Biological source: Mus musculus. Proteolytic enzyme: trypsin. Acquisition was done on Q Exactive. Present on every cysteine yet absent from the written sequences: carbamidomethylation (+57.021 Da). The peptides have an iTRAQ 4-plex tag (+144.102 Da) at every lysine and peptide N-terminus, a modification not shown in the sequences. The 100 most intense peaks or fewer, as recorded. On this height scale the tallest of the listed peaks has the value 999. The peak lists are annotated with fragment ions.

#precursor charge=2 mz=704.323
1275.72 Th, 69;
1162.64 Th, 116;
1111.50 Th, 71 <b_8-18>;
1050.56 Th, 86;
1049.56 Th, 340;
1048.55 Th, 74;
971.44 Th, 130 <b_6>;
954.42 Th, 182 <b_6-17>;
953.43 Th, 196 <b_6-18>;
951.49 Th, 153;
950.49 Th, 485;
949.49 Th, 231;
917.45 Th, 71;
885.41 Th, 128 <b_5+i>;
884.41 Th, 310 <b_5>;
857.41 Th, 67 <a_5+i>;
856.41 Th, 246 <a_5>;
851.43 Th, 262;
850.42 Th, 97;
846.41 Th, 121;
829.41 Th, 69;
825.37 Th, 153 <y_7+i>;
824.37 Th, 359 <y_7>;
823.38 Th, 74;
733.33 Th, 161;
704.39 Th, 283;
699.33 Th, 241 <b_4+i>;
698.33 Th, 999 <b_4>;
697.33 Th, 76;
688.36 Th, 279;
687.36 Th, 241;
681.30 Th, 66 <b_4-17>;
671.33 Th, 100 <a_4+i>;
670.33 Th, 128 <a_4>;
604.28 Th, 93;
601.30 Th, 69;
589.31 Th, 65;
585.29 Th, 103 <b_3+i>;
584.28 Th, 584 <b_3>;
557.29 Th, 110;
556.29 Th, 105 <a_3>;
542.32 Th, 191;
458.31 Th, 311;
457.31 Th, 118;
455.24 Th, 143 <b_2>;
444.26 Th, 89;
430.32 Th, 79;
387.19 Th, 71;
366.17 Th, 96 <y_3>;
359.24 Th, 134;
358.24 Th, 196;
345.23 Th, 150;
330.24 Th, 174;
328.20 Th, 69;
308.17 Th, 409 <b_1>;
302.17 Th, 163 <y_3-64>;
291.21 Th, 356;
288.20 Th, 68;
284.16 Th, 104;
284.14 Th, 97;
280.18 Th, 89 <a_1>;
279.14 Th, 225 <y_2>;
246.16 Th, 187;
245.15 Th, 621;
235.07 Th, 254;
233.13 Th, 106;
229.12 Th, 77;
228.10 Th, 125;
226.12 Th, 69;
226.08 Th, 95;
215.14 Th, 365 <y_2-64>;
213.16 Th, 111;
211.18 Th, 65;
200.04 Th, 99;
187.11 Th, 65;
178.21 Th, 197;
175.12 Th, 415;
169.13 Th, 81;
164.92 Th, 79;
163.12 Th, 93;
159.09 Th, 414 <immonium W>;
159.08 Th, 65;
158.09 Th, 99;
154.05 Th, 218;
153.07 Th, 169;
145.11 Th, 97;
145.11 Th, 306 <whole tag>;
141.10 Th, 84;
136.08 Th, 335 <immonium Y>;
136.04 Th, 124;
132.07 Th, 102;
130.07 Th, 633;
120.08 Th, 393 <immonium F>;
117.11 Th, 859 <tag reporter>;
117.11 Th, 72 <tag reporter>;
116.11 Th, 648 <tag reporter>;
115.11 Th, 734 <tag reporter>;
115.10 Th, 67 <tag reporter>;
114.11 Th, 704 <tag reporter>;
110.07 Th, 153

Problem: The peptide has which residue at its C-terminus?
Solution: L/I, that is, leucine or isoleucine.

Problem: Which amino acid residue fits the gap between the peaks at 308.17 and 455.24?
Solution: Subtraction gives 147.07, which matches the residue mass of phenylalanine (F) (147.07).

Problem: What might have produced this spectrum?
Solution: YFENWSASM(ox)I
Est. probability: 0.99

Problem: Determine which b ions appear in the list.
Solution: b1, b2, b3, b4, b5 and b6.

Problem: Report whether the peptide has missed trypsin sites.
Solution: None present.

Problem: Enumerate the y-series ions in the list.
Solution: y2, y3 and y7.

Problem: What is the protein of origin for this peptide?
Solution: Cytochrome c oxidase subunit 2 (Mtco2, P00405), residues 218 to 227; it is shared, with other genes numbering 1.